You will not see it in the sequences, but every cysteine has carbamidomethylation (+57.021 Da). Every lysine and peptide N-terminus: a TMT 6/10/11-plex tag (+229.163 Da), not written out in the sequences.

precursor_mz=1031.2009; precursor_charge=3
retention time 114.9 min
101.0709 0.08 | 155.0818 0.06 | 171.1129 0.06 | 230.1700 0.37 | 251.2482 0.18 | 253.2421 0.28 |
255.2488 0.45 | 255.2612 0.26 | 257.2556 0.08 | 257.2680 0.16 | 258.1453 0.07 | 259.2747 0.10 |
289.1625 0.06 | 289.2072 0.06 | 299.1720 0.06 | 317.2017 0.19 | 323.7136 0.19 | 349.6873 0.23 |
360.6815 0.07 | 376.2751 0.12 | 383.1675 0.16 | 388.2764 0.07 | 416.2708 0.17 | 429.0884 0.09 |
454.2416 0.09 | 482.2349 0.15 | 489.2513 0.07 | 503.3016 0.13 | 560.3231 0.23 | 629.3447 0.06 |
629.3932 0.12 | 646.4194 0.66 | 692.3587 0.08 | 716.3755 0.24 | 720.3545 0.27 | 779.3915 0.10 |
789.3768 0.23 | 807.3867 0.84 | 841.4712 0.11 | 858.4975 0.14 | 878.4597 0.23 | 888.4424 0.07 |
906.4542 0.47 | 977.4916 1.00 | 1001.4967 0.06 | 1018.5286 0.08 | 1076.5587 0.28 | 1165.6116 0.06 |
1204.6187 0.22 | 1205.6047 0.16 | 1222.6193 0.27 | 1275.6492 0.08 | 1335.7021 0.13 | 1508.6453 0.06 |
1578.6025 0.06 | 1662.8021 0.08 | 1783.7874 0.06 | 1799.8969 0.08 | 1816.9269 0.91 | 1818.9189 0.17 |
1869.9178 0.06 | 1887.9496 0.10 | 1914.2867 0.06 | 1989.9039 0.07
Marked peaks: imm(Q) at 101.0709; int(PG) at 155.0818; int(VA) at 171.1129; whole tag at 230.1700; int(SVA) at 258.1453; a1 at 289.2072; int(AVQ) at 299.1720; b1 at 317.2017; y4 2+ at 323.7136; y1 at 376.2751; int(PGGGN) at 383.1675; a2 at 388.2764; b2 at 416.2708; int(PGGGNV) at 482.2349; b3 at 503.3016; b4 at 560.3231; y4-NH3 at 629.3932; y4 at 646.4194; a5 at 692.3587; b5 at 720.3545; a6 at 779.3915; b6-H2O at 789.3768; b6 at 807.3867; y6-NH3 at 841.4712; y6 at 858.4975; a7 at 878.4597; b7-H2O at 888.4424; b7 at 906.4542; b8 at 977.4916; y7-NH3 at 1001.4967; y7 at 1018.5286; b9 at 1076.5587; b10 at 1204.6187; y9 at 1222.6193; b11 at 1275.6492; y10 at 1335.7021; y16-NH3 at 1799.8969; y16 at 1816.9269
Peptide: SVSGCSVAVQAPGGGNVLGFCPDGGRK
Match probability: 99%
Alternative assignments: none in contention
Theoretical neutral mass: 3090.5745 Da
Mass error: +2.1 ppm
Explained intensity: 72%
Cleavages seen: 17 of 26
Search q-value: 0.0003
Order not shown by the fragments: P12-V17, G19-F20, P22-D23, G24-R26

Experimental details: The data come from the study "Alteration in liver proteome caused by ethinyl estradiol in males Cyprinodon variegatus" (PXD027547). The sample is from Cyprinodon variegatus. Recorded for this sample: run type: fraction series; material: liver; sex: male; TMT mix: 5 ethinyl estradiol 100 ng/L pools and 5 solvent control (DMSO) pools; time: 7 days exposure. The enzyme used for digestion was trypsin. Tandem mass spectra were obtained on LTQ Orbitrap Elite.